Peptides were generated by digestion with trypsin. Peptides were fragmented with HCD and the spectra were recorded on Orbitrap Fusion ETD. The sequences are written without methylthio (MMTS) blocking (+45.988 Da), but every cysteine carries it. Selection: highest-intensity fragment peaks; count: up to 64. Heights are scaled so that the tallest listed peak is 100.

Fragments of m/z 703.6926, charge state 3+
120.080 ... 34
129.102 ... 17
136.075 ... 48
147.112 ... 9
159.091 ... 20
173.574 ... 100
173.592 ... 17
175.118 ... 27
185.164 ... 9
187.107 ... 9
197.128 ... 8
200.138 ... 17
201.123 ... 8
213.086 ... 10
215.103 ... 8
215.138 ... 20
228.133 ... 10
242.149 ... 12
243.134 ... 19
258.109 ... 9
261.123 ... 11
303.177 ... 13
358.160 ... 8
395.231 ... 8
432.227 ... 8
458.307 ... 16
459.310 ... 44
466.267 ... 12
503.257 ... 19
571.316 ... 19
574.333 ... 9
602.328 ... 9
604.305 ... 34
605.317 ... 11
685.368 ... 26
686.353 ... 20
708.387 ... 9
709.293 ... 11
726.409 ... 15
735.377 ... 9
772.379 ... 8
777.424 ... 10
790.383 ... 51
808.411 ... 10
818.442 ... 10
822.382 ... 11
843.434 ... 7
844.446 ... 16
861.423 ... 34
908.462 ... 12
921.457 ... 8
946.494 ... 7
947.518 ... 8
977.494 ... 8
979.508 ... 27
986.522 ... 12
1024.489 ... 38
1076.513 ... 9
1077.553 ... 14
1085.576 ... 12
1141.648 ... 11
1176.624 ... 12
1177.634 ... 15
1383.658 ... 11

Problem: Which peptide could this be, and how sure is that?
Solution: ELLGALEPYVYAWTAEQR (confident, 99%)

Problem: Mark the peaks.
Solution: y1 = 175.118; y2 = 303.177; y3 = 432.227; y4 = 503.257; y5 = 604.305; y6 = 790.383; y7 = 861.423; y8 = 1024.489; y11 = 1383.658; b2 = 243.134; b7 = 726.409; b9 = 986.522; b10 = 1085.576; y6-H2O = 772.379; b4-H2O = 395.231; b5-H2O = 466.267; b7-H2O = 708.387; a2 = 215.138; internal LGA = 242.149; Y immonium = 136.075; W immonium = 159.091

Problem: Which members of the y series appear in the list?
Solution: y1, y2, y3, y4, y5, y6, y7, y8 and y11.

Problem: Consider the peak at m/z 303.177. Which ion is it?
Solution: The peak at m/z 303.177 comes from y2, that is, the last 2 residues (QR), charge 1+.

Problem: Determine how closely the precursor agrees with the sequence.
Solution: Using the theoretical m/z of 703.6932, one obtains an error of -0.9 ppm.